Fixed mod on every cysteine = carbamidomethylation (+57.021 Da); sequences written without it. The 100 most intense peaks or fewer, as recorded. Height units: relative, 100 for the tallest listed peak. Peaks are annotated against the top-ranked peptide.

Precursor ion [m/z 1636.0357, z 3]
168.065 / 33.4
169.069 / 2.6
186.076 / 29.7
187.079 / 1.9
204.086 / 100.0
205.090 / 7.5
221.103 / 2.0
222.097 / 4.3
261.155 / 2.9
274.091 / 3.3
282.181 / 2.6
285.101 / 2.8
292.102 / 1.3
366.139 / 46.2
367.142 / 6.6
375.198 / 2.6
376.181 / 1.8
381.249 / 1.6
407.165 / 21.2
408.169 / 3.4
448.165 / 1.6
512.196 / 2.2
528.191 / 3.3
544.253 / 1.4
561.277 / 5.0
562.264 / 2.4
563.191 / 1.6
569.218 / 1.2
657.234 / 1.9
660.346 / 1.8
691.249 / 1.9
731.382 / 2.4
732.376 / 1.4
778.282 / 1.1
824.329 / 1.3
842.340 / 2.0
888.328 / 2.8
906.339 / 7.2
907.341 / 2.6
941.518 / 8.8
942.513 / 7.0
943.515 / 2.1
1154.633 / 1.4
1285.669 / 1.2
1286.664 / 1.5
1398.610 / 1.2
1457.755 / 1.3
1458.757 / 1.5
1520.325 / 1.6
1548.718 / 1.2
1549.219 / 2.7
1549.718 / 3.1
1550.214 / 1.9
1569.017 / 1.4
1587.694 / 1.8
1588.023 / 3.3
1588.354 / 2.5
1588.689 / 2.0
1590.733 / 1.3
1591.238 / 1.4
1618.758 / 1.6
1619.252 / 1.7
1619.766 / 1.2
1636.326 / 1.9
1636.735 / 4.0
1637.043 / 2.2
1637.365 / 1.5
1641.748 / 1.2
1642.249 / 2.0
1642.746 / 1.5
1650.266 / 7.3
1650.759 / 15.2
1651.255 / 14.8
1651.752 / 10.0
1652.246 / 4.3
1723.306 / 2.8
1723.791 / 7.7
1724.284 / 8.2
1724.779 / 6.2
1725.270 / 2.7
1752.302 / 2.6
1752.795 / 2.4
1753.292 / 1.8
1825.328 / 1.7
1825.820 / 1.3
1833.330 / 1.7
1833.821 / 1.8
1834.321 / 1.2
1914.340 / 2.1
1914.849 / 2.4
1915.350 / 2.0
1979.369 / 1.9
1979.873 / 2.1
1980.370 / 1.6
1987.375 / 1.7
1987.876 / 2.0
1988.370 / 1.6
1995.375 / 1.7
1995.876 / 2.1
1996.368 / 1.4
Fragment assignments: 168.065 [HexNAc-2H2O] | 169.069 [HexNAc-2H2O 13C] | 186.076 [HexNAc-H2O] | 187.079 [HexNAc-H2O 13C] | 204.086 [HexNAc] | 205.090 [HexNAc 13C] | 221.103 [b2-CH4SO] | 261.155 [y3] | 282.181 [internal PIA] | 285.101 [b2] | 366.139 [HexHexNAc] | 367.142 [HexHexNAc 13C] | 375.198 [y4] | 381.249 [internal VPIA] | 448.165 [b3] | 512.196 [HexHexNAcFuc] | 528.191 [Hex2HexNAc] | 544.253 [y5-NH3] | 561.277 [y5] | 563.191 [b4] | 660.346 [y6] | 691.249 [b5] | 731.382 [y7] | 778.282 [b6] | 842.340 [b7-CH4SO] | 888.328 [b7-H2O] | 906.339 [b7] | 907.341 [b7 13C] | 941.518 [y9] | 942.513 [y9 13C] | 943.515 [y9 13C2] | 1154.633 [y11] | 1285.669 [y12] | 1286.664 [y12 13C] | 1457.755 [y14] | 1458.757 [y14 13C] | 1548.718 [Y0²⁺] | 1549.219 [Y0²⁺ 13C] | 1549.718 [Y0²⁺ 13C2] | 1550.214 [Y0²⁺ 13C3] | 1650.266 [Y1²⁺] | 1650.759 [Y1²⁺ 13C] | 1651.255 [Y1²⁺ 13C2] | 1651.752 [Y1²⁺ 13C3]
Peptide call: M[Oxidation]HYDQSQPPYYNVTAMNVPIAVWNGGK, glycosylated (about 1810 Da of glycan, composition uncertain), 0.90
Observed mass: 4905.085 Da

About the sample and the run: For digestion, trypsin was used. Which fragmentation method? HCD.